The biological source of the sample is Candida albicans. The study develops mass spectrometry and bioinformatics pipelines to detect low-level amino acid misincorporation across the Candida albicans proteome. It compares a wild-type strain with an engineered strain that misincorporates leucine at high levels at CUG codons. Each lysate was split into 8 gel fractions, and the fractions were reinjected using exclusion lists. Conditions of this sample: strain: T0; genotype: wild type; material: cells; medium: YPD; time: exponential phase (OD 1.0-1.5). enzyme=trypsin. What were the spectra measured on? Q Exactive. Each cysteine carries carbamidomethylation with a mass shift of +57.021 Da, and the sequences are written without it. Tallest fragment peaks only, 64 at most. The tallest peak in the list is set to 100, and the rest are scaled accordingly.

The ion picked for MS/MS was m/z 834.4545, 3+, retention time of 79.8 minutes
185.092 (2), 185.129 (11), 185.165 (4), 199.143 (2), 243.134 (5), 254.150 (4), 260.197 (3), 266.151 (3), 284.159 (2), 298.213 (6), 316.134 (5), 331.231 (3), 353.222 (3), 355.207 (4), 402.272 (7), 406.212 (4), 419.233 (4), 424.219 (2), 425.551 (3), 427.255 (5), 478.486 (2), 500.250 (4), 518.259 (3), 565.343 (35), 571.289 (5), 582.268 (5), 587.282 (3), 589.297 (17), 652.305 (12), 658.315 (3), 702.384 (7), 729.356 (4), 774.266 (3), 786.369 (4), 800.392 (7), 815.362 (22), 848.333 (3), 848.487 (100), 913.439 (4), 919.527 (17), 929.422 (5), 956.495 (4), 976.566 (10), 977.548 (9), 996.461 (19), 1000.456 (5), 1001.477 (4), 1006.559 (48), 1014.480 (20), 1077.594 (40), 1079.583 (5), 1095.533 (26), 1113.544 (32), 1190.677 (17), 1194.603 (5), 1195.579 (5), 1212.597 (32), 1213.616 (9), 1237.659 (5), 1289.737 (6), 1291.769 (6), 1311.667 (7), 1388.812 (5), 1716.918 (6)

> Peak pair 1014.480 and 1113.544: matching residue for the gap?
Difference 99.064, in line with valine (V) (residue mass 99.068).

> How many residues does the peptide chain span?
Residues: 25.

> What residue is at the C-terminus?
It is lysine (K).

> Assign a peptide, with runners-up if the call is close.
ALLEGADENTVVVIASAPSVYAAIK (confidence 99%)

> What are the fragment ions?
185.092 = int. PS, 185.129 = b2+, 199.143 = int. VV, 243.134 = int. LE, 260.197 = y2+, 266.151 = int. PSV-H2O, 284.159 = int. PSV, 298.213 = b3+, 331.231 = y3+, 402.272 = y4+, 427.255 = b4+, 518.259 = int. PSVYA, 565.343 = y5+, 589.297 = int. PSVYAA, 848.487 = y8+, 913.439 = b9+, 919.527 = y9+, 996.461 = b10-H2O+, 1006.559 = y10+, 1014.480 = b10+, 1077.594 = y11+, 1095.533 = b11-H2O+, 1113.544 = b11+, 1190.677 = y12+, 1194.603 = b12-H2O+, 1195.579 = b12-NH3+, 1212.597 = b12+, 1289.737 = y13+, 1311.667 = b13+, 1388.812 = y14+

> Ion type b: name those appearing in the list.
b2, b3, b4, b9, b10, b11, b12 and b13.

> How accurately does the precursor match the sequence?
The deviation from the calculated m/z of 834.4548 is -0.3 ppm.

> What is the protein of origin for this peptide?
Protein-lysine N-methyltransferase EFM5 (EFM5, Q5A653), residues 82 to 106.